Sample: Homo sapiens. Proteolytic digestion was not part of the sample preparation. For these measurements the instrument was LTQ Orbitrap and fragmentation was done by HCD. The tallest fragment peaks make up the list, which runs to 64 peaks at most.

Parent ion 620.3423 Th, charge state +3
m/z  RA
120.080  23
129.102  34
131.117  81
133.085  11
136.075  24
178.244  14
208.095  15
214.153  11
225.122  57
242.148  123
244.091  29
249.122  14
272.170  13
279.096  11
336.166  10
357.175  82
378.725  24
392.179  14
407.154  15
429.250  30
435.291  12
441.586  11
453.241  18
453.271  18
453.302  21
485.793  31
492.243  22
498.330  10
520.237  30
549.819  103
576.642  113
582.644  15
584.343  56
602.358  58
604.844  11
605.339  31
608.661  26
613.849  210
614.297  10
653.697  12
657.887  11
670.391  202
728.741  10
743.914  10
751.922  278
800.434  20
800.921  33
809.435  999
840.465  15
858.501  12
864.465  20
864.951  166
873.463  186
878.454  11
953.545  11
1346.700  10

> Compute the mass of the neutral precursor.
Neutral mass = 3 × (m/z − 1.00728) = 1858.005 Da.

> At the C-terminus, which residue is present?
R, that is, arginine.

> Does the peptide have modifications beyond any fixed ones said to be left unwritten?
No, there is none to report.

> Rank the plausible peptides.
  IQDYLQQLTGARTVPR (confidence 0.99)

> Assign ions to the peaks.
809.435 -> y14++, 751.922 -> y13++, 613.849 -> y11++, 670.391 -> y12++, 873.463 -> y15++, 864.951 -> y15-NH3++, 242.148 -> b2+, 549.819 -> y10++, 357.175 -> b3+, 225.122 -> b2-NH3+, 800.921 -> y14-NH3++, 605.339 -> y11-NH3++, 485.793 -> y9++, 429.250 -> y8++, 520.237 -> b4+, 244.091 -> internal QD, 136.075 -> Y immonium, 378.725 -> y7++, 492.243 -> a4+, 800.434 -> y14-H2O++, 864.465 -> y15-H2O++, 582.644 -> y15+++, 840.465 -> y8-NH3+, 407.154 -> internal QDY, 392.179 -> internal DYL, 272.170 -> y2+, 214.153 -> a2+, 604.844 -> y11-H2O++, 953.545 -> y9-NH3+, 279.096 -> internal DY